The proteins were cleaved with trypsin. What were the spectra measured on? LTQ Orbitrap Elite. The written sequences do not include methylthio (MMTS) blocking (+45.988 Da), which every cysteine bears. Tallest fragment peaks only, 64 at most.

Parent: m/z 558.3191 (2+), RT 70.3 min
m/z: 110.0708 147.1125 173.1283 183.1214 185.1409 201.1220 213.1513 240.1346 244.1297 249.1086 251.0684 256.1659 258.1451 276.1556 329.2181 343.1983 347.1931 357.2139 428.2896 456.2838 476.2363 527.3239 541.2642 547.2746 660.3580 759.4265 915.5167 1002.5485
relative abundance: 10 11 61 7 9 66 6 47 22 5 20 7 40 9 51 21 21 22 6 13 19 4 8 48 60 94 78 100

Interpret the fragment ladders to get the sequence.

Precursor m/z 558.3191 at 2+ works out to 1114.624 Da neutral mass.

We read the y series from the C-terminus, starting from water plus a proton (19.018):
y1 147.1125: +128.0947 = K
y2 276.1556: +129.0431 = E
y3 347.1931: +71.0375 = A
y4 476.2363: +129.0432 = E
y5 547.2746: +71.0383 = A
y6 660.3580: +113.0834 = L/I
y7 759.4265: +99.0685 = V
y ion 915.5167: +156.0902 = tentatively R, or G + V, order unknown
y ion 1002.5485: +87.0318 = S
Remainder from the last y ion to MH+: 113.08 = L/I

b ions read from the N-terminal end; the starting point is a proton (1.007):
b2 201.1220: +200.1147 = tentatively L/I + S, or T + V, order unknown
b3 258.1451: +57.0231 = G
b4 357.2139: +99.0688 = V
b5 456.2838: +99.0699 = V

Match = ISGVVLAEAEK, mass (calc.) = 1114.623 Da. These steps cannot tell L from I.

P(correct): 99%
Ion assignments: 147.1125 = y1 +K | 276.1556 = y2 +E | 347.1931 = y3 +A | 476.2363 = y4 +E | 547.2746 = y5 +A | 660.3580 = y6 +L | 759.4265 = y7 +V | 915.5167 = y9 +GV | 1002.5485 = y10 +S | 201.1220 = b2 +IS | 258.1451 = b3 +G | 357.2139 = b4 +V | 456.2838 = b5 +V | 240.1346 = b3-H2O | 173.1283 = a2 | 329.2181 = a4 | 428.2896 = a5 | 244.1297 = SGV internal | 256.1659 = GVV internal | 343.1983 = SGVV internal